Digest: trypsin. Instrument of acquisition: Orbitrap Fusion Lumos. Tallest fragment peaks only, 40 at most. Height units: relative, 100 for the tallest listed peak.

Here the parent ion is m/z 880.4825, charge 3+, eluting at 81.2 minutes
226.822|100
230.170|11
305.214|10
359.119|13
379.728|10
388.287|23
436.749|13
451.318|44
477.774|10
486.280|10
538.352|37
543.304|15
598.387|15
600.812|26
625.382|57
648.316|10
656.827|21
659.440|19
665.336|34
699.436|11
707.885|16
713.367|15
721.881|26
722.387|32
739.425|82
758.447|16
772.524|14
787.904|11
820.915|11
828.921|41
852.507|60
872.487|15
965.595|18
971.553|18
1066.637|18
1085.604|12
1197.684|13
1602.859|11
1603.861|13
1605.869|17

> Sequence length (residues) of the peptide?
The peptide has 18 residues.

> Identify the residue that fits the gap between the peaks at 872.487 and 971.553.
The step is 99.066; valine (V) has residue mass 99.068 and matches it.

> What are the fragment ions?
451.318 -> y1; 538.352 -> y2; 625.382 -> y3; 739.425 -> y4; 852.507 -> y5; 965.595 -> y6; 1066.637 -> y7; 1197.684 -> y8; 758.447 -> b4; 379.728 -> b4^2; 872.487 -> b5; 436.749 -> b5^2; 971.553 -> b6; 486.280 -> b6^2; 1085.604 -> b7; 543.304 -> b7^2; 600.812 -> b8^2; 665.336 -> b9^2; 721.881 -> b10^2; 722.387 -> y4-NH3; 477.774 -> b6-NH3^2; 656.827 -> b9-NH3^2; 713.367 -> b10-NH3^2; 828.921 -> b12-H2O^2; 359.119 -> int NDE; 305.214 -> intact tag

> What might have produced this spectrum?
{"PNNK[+304.2071]NVNDELMTLLNSSK[+304.2071]": "secure"}

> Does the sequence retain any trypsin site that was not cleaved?
Missed after K4; count 1.